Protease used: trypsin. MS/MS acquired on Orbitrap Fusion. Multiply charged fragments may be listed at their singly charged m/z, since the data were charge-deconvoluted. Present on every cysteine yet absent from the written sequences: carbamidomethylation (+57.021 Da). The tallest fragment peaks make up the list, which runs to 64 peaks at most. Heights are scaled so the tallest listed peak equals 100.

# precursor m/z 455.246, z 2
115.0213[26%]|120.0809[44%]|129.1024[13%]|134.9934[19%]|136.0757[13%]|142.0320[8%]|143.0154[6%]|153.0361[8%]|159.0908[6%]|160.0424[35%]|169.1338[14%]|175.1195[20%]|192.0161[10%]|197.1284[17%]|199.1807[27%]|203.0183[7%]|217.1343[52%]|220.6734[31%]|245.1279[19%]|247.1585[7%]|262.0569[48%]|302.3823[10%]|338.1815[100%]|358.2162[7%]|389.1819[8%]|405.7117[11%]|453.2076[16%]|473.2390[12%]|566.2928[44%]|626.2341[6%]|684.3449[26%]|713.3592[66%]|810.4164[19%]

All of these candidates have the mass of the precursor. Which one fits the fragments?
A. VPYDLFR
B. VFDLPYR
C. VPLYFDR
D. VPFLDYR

The answer is D.

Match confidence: very high, 99%
Interpreted peaks:
m/z 175.1195: y1
m/z 338.1815: y2
m/z 453.2076: y3
m/z 566.2928: y4
m/z 713.3592: y5
m/z 810.4164: y6
m/z 405.7117: y6++
m/z 197.1284: b2
m/z 169.1338: a2
m/z 217.1343: int. PF-CO
m/z 245.1279: int. PF
m/z 473.2390: int. PFLD
m/z 120.0809: imm F
m/z 136.0757: imm Y